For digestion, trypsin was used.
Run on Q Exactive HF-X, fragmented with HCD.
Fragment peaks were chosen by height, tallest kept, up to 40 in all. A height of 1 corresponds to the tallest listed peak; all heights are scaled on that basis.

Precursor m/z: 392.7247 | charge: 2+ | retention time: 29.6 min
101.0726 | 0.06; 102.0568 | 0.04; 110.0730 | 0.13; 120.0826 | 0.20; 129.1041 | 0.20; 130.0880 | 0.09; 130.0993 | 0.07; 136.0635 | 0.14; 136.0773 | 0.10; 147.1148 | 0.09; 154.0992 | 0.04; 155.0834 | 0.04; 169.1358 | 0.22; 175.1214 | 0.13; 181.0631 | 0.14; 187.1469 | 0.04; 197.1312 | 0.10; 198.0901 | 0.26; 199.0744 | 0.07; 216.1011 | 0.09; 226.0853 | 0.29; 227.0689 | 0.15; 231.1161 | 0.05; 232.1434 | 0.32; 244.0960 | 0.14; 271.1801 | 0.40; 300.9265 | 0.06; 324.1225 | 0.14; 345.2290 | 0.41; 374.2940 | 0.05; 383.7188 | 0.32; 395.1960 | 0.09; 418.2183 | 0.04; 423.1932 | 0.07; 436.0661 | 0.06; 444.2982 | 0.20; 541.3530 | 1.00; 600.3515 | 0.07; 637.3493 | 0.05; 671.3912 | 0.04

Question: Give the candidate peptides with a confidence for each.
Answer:
1) QDPVIGR: secure, 99%

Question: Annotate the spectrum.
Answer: 175.12 -> y1; 232.14 -> y2; 345.23 -> y3; 444.30 -> y4; 541.35 -> y5; 271.18 -> y5++; 244.10 -> b2; 226.09 -> b2-H2O; 227.07 -> b2-NH3; 324.12 -> b3-NH3; 423.19 -> b4-NH3; 101.07 -> a1; 216.10 -> a2; 383.72 -> parent-H2O++; 169.14 -> internal PV-CO; 197.13 -> internal PV

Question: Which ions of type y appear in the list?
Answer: y1, y2, y3, y4 and y5.

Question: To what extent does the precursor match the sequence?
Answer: The calculated m/z is 392.7192, so the error is +13.9 ppm.